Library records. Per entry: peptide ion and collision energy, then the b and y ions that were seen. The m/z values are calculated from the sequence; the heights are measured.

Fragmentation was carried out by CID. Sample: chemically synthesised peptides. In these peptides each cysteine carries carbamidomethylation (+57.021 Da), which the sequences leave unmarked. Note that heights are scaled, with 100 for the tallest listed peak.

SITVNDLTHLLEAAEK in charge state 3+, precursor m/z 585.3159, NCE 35
201.123	3	b(2)
455.753	1	y(8)^2
547.272	1	y(5)
562.819	2	y(10)^2
660.356	1	y(6)
677.354	9	y(12)^2
726.888	4	y(13)^2
777.412	100	y(14)^2

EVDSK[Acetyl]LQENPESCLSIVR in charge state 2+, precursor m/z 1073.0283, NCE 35
387.271	7	y(3)
431.177	1	b(4)
474.303	19	y(4)
587.388	12	y(5)
591.786	2	b(10)^2
601.283	9	b(5)
652.319	1	y(11)^2
714.367	13	b(6)
747.418	13	y(6)
772.891	1	y(13)^2
834.450	28	y(7)
836.380	2	b(14)^2
842.425	11	b(7)
857.943	8	y(14)^2
879.896	1	b(15)^2
901.459	12	y(15)^2
936.438	3	b(16)^2
958.973	8	y(16)^2
963.493	6	y(8)
971.468	28	b(8)
985.972	2	b(17)^2
1008.507	4	y(17)^2
1060.546	100	y(9)
1085.511	10	b(9)
1174.589	68	y(10)
1182.564	2	b(10)
1303.631	39	y(11)
1311.606	9	b(11)
1398.638	4	b(12)
1431.690	48	y(12)
1544.774	22	y(13)
1558.669	3	b(13)
1671.753	9	b(14)
1758.785	5	b(15)
1801.911	1	y(15)
1871.869	11	b(16)
1970.938	8	b(17)

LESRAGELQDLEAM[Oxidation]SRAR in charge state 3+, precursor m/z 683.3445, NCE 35
243.134	9	b(2)
354.185	23	y(6)^2
475.248	100	y(8)^2
486.267	9	b(4)
532.761	5	y(9)^2
550.273	18	b(10)^2
596.791	32	y(10)^2
606.815	5	b(11)^2
614.326	9	b(6)
636.325	5	y(5)
653.333	50	y(11)^2
671.336	55	b(12)^2
743.368	32	b(7)
746.365	9	y(13)^2
780.372	5	b(14)^2
781.883	27	y(14)^2
856.452	14	b(8)
901.939	14	b(16)^2
937.457	18	b(17)^2
984.511	9	b(9)
1099.538	100	b(10)
1212.622	5	b(11)
1341.664	14	b(12)

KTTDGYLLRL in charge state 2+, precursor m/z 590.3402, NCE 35
230.150	5	b(2)
288.203	4	y(2)
331.198	2	b(3)
390.200	1	b(7)^2
401.287	11	y(3)
425.245	4	y(7)^2
446.225	39	b(4)
475.769	10	y(8)^2
503.246	4	b(5)
514.371	12	y(4)
524.793	100	b(9)^2
526.293	11	y(9)^2
666.309	2	b(6)
677.434	9	y(5)
734.456	81	y(6)
779.393	8	b(7)
849.483	21	y(7)
892.477	6	b(8)
950.531	44	y(8)
1048.579	6	b(9)
1051.578	51	y(9)

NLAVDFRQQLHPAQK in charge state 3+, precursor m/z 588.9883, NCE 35
228.134	6	b(2)
299.171	6	b(3)
398.240	2	b(4)
443.261	4	y(4)
513.267	5	b(5)
536.780	1	b(9)^2
553.315	7	y(9)^2
580.320	22	y(5)
626.849	14	y(10)^2
660.335	1	b(6)
661.852	3	b(11)^2
684.363	11	y(11)^2
693.404	2	y(6)
733.897	41	y(12)^2
769.415	100	y(13)^2
809.926	4	b(14)^2
825.957	1	y(14)^2